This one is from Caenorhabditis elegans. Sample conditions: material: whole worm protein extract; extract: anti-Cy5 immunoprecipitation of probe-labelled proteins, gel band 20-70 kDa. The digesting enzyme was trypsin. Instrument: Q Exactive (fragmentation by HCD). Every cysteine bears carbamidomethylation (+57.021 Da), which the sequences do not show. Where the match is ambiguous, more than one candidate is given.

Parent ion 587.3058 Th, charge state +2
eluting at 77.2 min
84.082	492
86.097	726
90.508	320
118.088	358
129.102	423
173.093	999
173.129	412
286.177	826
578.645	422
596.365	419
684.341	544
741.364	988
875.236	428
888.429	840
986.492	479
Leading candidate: TALFGPNPNRS (confidence 90%)
Modified residues: none
Calculated monoisotopic mass: 1172.5938 Da
Matched intensity: 57%
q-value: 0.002
Protein: V-type proton ATPase subunit E (vha-8, Q95X44)
Species: Caenorhabditis elegans
Peptide ends: one end was not made by the enzyme
Peak annotations:
86.097,immonium L/I
173.093,b(2)
286.177,b(3)
684.341,y(6)
741.364,y(7)
888.429,y(8)